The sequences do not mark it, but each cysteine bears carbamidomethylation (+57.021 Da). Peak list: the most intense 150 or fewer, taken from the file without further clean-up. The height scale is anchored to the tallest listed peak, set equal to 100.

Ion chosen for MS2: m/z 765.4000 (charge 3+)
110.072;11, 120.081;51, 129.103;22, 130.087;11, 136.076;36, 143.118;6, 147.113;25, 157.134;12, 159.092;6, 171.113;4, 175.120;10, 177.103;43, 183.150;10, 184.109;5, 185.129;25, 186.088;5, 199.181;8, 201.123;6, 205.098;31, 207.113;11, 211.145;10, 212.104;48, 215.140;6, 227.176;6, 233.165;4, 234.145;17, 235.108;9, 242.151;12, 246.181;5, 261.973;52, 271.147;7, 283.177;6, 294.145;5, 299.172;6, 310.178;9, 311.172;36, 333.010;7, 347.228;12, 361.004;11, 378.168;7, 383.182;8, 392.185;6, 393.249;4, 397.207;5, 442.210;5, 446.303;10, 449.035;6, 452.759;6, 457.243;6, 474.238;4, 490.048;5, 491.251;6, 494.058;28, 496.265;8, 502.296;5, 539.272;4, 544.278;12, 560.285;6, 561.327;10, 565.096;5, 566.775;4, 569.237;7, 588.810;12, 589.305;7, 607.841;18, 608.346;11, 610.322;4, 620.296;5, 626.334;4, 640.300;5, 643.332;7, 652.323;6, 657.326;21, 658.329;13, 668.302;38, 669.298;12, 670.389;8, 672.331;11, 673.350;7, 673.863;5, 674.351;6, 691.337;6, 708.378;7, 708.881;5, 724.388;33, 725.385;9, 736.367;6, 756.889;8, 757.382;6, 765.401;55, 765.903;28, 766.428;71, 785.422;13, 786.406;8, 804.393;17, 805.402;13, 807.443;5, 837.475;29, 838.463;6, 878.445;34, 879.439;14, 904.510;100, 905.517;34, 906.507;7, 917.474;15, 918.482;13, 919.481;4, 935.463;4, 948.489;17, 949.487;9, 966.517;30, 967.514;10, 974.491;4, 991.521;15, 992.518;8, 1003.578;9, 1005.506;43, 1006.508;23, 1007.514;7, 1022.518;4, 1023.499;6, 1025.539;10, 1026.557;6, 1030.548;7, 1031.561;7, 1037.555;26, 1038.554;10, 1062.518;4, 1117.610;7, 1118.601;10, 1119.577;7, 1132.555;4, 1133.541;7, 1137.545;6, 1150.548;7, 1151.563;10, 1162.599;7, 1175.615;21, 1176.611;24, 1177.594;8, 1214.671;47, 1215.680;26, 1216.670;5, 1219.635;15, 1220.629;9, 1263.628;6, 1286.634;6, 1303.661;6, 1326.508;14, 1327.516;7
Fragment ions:
m/z 147.113: y1 +K
m/z 310.178: y2 +Y
m/z 457.243: y3 +F
m/z 544.278: y4 +S
m/z 672.331: y5 +Q
m/z 785.422: y6 +L
m/z 948.489: y7 +Y
m/z 1005.506: y8 +G
m/z 1118.601: y9 +L
m/z 1175.615: y10 +G
m/z 1303.661: y11 +Q
m/z 569.237: b5
m/z 668.302: b6 +V
m/z 383.182: b7++ +P
m/z 878.445: b8 +L
m/z 991.521: b9 +L
m/z 496.265: b9++
m/z 1119.577: b10 +Q
m/z 560.285: b10++
m/z 1176.611: b11 +G
m/z 588.810: b11++
m/z 673.863: b13++ +LG
m/z 129.103: y1-H2O
m/z 130.087: y1-NH3
m/z 1286.634: y11-NH3
m/z 643.332: y11-H2O++
m/z 1030.548: y18-H2O++
m/z 974.491: b9-NH3
m/z 765.401: precursor+++
m/z 299.172: int LQG
m/z 311.172: int NVP
m/z 110.072: imm. H
m/z 120.081: imm. F
m/z 136.076: imm. Y
m/z 949.487: y7 isotope
m/z 992.518: b9 isotope
m/z 1006.508: y8 isotope
m/z 1007.514: y8 2nd isotope
Suggested sequence: SETHNVPLLQGLGYLQSFYK - 99%
Modifications: none; Molecular formula: C106H160N26O31; Precursor mass error: +1.7 ppm; Cleavages seen: 15 of 19; Source protein: Aminopeptidase (erap2, B1H1J0)
Another precursor seems to contribute: ALMPNVPFQMLLR/2 at m/z 765.42, with y1 175.120, b2 185.129, b6 626.334, y7 904.510, y8 1003.578, y10 1214.671

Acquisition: Sample: Danio rerio. The sample: material: gastrointestinal tract. Digestion was done with trypsin. Mass spectrometer Q Exactive HF, fragmentation HCD.